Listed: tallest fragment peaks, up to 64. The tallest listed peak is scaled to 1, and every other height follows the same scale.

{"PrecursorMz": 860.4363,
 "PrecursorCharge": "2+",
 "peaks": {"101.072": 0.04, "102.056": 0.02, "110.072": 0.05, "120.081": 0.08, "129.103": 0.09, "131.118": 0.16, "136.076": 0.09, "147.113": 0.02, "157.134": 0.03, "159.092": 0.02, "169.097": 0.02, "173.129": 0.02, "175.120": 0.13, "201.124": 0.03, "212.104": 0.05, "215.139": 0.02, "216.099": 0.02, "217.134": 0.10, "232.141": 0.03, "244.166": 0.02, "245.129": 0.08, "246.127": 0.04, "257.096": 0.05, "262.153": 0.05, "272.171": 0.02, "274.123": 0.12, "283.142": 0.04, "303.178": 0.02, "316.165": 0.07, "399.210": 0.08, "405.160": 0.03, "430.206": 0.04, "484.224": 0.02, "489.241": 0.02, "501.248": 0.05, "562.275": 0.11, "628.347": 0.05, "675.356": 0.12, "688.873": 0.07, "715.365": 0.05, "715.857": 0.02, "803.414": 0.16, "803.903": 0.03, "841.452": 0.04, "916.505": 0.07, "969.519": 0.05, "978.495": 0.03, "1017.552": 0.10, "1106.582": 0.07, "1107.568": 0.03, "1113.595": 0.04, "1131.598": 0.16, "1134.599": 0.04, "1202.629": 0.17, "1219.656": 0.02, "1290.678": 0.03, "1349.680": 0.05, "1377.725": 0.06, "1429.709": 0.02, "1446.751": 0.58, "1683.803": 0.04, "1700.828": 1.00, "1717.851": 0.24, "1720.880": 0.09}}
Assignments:
* 175.120 = y1
* 262.153 = y2
* 399.210 = y3
* 562.275 = y4
* 675.356 = y5
* 803.414 = y6
* 916.505 = y7
* 1017.552 = y8
* 1131.598 = y9
* 1202.629 = y10
* 1349.680 = y11
* 1446.751 = y12
* 803.903 = y13^2
* 274.123 = b2
* 245.129 = y2-17
* 1113.595 = y9-18
* 1429.709 = y12-17
* 715.365 = y12-17^2
* 246.127 = a2
* 215.139 = TL internal
* 216.099 = NT internal
* 316.165 = PFA internal
* 405.160 = C(cam)PF internal
* 430.206 = PFAN internal
* 501.248 = LYHS internal
* 101.072 = Imm-Q
* 110.072 = Imm-H
* 120.081 = Imm-F
* 136.076 = Imm-Y
Sequence: LC(cam)PFANTLQLYHSR [99%]
Elemental formula: C77H118N22O21S; Calculated monoisotopic mass: 1718.8563 Da; Mass error: +1.0 ppm; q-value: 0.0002; Organism: Trypanosoma brucei; Observed mass: 1718.858 Da; Residues whose order the peaks leave open: none

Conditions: Taxon: Trypanosoma brucei. BioID streptavidin enrichment; short SDS-PAGE single band, reduction, alkylation, in-gel trypsin digest; nanoLC C18 108 min gradient on Q Exactive, positive mode, top-12 data-dependent HCD. The sample: material: cells; time: bloodstream form. Digested with trypsin. MS instrument: Q Exactive. Processing: isotope clusters collapsed and converted to charge 1; other peaks left as measured.